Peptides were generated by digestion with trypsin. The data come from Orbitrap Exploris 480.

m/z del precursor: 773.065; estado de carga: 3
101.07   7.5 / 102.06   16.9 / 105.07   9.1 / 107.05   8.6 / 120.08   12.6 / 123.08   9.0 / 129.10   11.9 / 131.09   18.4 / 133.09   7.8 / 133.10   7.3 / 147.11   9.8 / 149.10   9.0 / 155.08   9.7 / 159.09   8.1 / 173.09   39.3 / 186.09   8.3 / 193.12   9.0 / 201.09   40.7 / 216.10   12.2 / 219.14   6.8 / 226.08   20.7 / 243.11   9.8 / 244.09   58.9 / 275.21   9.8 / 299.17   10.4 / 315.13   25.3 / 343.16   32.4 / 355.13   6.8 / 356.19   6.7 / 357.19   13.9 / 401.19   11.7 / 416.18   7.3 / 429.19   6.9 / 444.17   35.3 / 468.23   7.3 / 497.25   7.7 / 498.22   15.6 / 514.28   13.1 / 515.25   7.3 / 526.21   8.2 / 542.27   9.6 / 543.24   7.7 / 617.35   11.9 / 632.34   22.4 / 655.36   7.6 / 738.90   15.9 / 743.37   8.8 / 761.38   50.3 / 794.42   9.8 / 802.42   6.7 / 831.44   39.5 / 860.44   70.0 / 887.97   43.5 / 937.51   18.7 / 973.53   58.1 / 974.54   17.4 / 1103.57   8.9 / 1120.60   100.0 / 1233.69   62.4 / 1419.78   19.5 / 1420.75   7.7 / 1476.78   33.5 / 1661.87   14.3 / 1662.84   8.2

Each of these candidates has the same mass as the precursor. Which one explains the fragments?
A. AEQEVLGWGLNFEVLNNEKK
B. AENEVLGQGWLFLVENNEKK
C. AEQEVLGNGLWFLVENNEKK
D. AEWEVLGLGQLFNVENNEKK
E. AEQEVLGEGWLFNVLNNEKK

AENEVLGQGWLFLVENNEKK, labeled B.

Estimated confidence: firm
Annotated peaks: immonium Q 101.07 | immonium E 102.06 | immonium F 120.08 | y1-H2O 129.10 | y1 147.11 | immonium W 159.09 | a2 173.09 | int GQ 186.09 | b2 201.09 | int EN-CO 216.10 | int EN-H2O 226.08 | int GQG 243.11 | int EN 244.09 | y2 275.21 | int LGQ 299.17 | b3 315.13 | int NEV 343.16 | int LGQG 356.19 | int GWL 357.19 | a4 416.18 | int GQGW 429.19 | b4 444.17 | a5 515.25 | b5-NH3 526.21 | b5 543.24 | y10++ 617.35 | y5 632.34 | y12++ 738.90 | y6-H2O 743.37 | y6 761.38 | y13-NH3++ 794.42 | y14++ 831.44 | y7 860.44 | y15++ 887.97 | y16++ 937.51 | y8 973.53 | y9-NH3 1103.57 | y9 1120.60 | y10 1233.69 | y11 1419.78 | y12 1476.78 | y14 1661.87